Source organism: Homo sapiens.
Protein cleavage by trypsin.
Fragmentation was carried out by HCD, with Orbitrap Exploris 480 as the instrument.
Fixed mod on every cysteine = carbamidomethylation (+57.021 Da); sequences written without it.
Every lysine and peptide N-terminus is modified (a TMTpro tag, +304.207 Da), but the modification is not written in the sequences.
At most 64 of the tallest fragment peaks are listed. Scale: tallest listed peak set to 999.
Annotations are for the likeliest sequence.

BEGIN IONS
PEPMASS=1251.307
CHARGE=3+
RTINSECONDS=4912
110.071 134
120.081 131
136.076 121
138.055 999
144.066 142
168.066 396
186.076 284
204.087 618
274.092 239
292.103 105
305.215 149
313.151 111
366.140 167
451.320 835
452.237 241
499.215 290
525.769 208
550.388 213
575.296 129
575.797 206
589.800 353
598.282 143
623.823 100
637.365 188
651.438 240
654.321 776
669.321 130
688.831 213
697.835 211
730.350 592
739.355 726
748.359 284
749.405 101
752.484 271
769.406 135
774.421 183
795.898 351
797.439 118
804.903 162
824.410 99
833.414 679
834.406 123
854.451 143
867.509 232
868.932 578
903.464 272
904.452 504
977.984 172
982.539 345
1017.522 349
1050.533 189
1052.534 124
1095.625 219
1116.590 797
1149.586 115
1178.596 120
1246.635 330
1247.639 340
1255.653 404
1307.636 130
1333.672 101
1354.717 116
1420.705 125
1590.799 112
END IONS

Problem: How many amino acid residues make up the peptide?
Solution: 28 residues.

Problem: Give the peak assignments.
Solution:
y1	451.320
y2	550.388
y3	651.438
y4	752.484
y5	867.509
y6	982.539
y7	1095.625
y8	1255.653
y9	1354.717
b3	637.365
b4	774.421
b5	903.464
b5 2+	452.237
b6	1050.533
b6 2+	525.769
b7	1178.596
b7 2+	589.800
b8	1307.636
b8 2+	654.321
b9 2+	697.835
b10 2+	748.359
b11 2+	804.903
b12 2+	833.414
b13 2+	868.932
b14 2+	904.452
b15 2+	977.984
b9-H2O 2+	688.831
b10-H2O 2+	739.355
b11-H2O	1590.799
b11-H2O 2+	795.898
b12-H2O 2+	824.410
imm H	110.071
imm F	120.081
whole tag	305.215

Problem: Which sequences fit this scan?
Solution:
1. GQFHEFQESTIGAAFLTQTVCLDDTTVK, 99%

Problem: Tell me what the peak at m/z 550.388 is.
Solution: m/z 550.388: y2, the last 2 residues (VK), charge 1+.

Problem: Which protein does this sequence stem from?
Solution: Ras-related protein Rab-5A (RAB5A, P20339), residues 43 to 70.

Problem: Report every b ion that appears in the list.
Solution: b3, b4, b5, b6, b7, b8, b9, b10, b11, b12, b13, b14 and b15.